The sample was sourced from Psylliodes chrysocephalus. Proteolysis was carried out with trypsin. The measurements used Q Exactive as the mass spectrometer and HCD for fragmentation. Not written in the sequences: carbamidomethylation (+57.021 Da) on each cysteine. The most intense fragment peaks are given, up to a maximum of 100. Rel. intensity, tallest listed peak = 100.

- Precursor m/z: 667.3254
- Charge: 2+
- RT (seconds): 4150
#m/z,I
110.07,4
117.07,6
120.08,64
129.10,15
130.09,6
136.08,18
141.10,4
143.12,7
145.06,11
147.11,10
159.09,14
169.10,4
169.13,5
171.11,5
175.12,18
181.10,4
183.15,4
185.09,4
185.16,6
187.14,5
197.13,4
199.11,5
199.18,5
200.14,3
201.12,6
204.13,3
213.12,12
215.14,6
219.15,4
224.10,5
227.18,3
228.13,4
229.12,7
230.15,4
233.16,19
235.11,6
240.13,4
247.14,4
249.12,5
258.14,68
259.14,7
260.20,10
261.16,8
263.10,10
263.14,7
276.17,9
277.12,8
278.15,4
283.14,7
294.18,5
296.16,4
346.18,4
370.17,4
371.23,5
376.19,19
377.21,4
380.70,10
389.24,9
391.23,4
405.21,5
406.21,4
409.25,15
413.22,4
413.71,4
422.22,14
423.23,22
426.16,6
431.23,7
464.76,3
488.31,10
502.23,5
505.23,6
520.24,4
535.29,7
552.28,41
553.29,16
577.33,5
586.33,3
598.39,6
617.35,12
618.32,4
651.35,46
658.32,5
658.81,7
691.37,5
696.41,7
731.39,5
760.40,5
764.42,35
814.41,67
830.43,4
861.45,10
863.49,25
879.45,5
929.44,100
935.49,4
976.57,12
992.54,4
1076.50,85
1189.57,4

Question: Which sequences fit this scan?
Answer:
- SGLFDYVEFTR: high

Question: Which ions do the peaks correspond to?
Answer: a2 at 117.07; immonium F at 120.08; immonium Y at 136.08; int. GL-CO at 143.12; b2 at 145.06; int. GL at 171.11; y1 at 175.12; int. VE-CO at 201.12; int. VE at 229.12; a3 at 230.15; int. LF-CO at 233.16; int. FD-CO at 235.11; b3-H2O at 240.13; int. FT at 249.12; b3 at 258.14; y2-NH3 at 259.14; int. LF at 261.16; int. FD at 263.10; int. YV at 263.14; y2 at 276.17; int. EF at 277.12; int. LFD at 376.19; b4 at 405.21; y3-NH3 at 406.21; y3 at 423.23; b5-H2O at 502.23; b5 at 520.24; y4 at 552.28; y5 at 651.35; parent-H2O 2+ at 658.32; parent-NH3 2+ at 658.81; y6 at 814.41; y7 at 929.44; y8 at 1076.50
Probable second peptide in the scan: GSPPTIPANSTLVFEVELK, 3+, precursor 667.03. Ions: y1 at 147.11; y2 at 260.20; y3 at 389.24; y4 at 488.31; b6 at 553.29; y5 at 617.35; y6 at 764.42; y7 at 863.49; y8 at 976.57